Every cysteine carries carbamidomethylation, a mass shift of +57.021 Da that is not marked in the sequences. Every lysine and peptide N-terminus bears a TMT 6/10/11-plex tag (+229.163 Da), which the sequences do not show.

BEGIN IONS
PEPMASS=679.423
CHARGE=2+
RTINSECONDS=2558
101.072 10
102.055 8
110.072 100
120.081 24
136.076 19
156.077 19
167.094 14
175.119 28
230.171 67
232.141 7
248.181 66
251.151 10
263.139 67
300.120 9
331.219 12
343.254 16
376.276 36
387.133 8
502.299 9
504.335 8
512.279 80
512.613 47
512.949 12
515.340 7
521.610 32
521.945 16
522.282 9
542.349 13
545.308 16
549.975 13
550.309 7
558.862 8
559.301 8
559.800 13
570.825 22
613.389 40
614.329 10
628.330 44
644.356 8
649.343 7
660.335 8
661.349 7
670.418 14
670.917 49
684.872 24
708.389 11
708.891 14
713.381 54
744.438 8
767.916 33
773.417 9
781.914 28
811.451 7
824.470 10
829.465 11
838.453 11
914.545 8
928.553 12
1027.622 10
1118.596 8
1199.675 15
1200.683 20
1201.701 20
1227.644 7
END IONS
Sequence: TLAVSGLGVVGR - very likely
Formula: C57[13C]4H109N16[15N]O17
Calculated mass: 1356.8292 Da
Share of listed intensity explained: 11%
Bond coverage: 6 of 11
From protein: DNA topoisomerase 2-alpha (Top2a, P41516)
Location: 465-476
Residues whose order the peaks leave open: S5-V10
Fragment assignments:
  175.12 y1
  230.17 intact tag
  232.14 y2
  331.22 b1
  515.34 b3
  670.42 prec-H2O^2
  744.44 y8
  914.55 y10

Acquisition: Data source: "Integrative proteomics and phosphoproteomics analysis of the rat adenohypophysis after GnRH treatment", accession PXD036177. Source organism: Rattus norvegicus. The sample: material: adenohypophysis; multiplexed conditions: negative control and GnRH (gonadorelin) treated. The proteins were cleaved with trypsin. Run on Q Exactive HF, fragmented with HCD.